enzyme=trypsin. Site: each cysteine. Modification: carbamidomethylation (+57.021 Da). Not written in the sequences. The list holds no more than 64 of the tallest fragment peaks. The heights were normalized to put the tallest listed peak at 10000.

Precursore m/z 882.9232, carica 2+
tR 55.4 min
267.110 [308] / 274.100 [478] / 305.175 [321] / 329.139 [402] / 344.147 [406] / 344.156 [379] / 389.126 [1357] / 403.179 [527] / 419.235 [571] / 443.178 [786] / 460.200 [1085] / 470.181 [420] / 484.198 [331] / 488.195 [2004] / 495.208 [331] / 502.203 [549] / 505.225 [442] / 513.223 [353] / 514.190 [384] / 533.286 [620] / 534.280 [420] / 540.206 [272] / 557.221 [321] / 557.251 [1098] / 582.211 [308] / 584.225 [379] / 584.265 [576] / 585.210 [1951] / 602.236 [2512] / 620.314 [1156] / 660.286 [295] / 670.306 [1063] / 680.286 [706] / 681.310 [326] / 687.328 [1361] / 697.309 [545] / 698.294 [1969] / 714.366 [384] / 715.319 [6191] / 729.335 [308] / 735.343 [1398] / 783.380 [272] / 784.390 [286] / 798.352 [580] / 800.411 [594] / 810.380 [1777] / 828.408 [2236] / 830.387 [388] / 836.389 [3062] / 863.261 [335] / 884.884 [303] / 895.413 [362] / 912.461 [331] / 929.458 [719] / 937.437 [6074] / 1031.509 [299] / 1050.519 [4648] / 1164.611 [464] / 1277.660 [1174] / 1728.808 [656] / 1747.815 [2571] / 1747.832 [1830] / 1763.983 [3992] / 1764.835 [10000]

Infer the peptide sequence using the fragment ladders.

For precursor m/z 882.9232 and charge 2+: neutral mass 1763.832 Da.

The y ladder begins at 19.018 (water plus a proton) and is read from the C-terminus:
y(n) 419.235: +400.217 = a stretch of undetermined residues
y(n) 533.286: +114.051 = N
y(n) 620.314: +87.028 = S
y(n) 735.343: +115.029 = D
y(n) 836.389: +101.046 = T
y(n) 937.437: +101.048 = T
y(n) 1050.519: +113.082 = L/I
y(n) 1277.660: +227.141 = possibly A + R, or L/I + N, or Q + V (order not shown)
Whole peptide (MH+) minus the last y ion: 487.18 = a stretch of undetermined residues

The b-ion series, read from the N-terminus, with a start of 1.007 (one proton):
b(n) 274.100: +273.093 = possibly S + W (order not shown)
b(n) 389.126: +115.026 = D
b(n) 488.195: +99.069 = V
b(n) 602.236: +114.041 = N
b(n) 715.319: +113.083 = L/I
b(n) 828.408: +113.089 = L/I
b(n) 929.458: +101.050 = T

That gives (273.093 Da)DVNLLTTDSN(400.217 Da); these steps do not settle the rest. Any L could be I.

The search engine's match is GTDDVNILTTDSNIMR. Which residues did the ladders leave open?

GTD accounts for the 273.093 gap (calc. 273.096).
IMR accounts for the 400.217 gap (calc. 400.226).
Whole peptide: calculated 1763.836 Da, measured 1763.832.

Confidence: 0.99
Labelled peaks: 419.235 (y(3)) | 533.286 (y(4)) | 620.314 (y(5)) | 735.343 (y(6)) | 836.389 (y(7)) | 937.437 (y(8)) | 1050.519 (y(9)) | 1277.660 (y(11)) | 274.100 (b(3)) | 389.126 (b(4)) | 488.195 (b(5)) | 602.236 (b(6)) | 715.319 (b(7)) | 828.408 (b(8)) | 929.458 (b(9)) | 470.181 (b(5)-H2O) | 584.225 (b(6)-H2O) | 585.210 (b(6)-NH3) | 697.309 (b(7)-H2O) | 698.294 (b(7)-NH3) | 810.380 (b(8)-H2O) | 460.200 (a(5)) | 687.328 (a(7)) | 800.411 (a(8)) | 1764.835 (precursor)